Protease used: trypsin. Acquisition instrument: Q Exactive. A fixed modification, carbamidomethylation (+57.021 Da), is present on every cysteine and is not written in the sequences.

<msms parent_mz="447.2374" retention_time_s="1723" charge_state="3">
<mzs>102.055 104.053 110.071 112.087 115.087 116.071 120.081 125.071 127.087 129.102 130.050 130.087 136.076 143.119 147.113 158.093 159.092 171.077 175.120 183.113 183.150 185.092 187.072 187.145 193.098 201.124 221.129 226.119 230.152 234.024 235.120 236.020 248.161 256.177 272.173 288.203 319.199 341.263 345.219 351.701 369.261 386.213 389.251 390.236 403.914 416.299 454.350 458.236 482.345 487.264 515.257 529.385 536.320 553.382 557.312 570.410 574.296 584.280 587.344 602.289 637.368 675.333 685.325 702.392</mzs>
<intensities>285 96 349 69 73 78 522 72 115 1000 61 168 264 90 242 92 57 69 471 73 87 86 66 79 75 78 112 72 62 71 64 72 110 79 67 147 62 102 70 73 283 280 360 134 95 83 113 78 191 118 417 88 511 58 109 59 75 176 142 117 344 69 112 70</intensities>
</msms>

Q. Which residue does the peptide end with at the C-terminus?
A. R = arginine.

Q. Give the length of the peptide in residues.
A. It has 12 residues.

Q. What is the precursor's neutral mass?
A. 1338.690 Da = 3 × (m/z − 1.00728).

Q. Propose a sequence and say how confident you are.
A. RATGESTTFTIR - very high, 99%

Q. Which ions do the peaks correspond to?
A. 175.120 y1, 288.203 y2, 389.251 y3, 536.320 y4, 637.368 y5, 386.213 b4, 515.257 b5, 602.289 b6, 158.093 y1-17, 584.280 b6-18, 685.325 b7-18, 574.296 b11-18^2, 487.264 a5, 102.055 imm. E, 112.087 imm. R-17, 120.081 imm. F

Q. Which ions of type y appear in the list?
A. y1, y2, y3, y4 and y5.

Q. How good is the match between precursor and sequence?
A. The m/z should be 447.2370 in theory, so the error is +0.9 ppm.

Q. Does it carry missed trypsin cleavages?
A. Yes, 1: after R1.

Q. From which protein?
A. Rhoptry neck protein RON5 (TGVEG_311470, A0A125YSX9), residues 1238 to 1249; the same sequence is also encoded elsewhere (other genes: 1).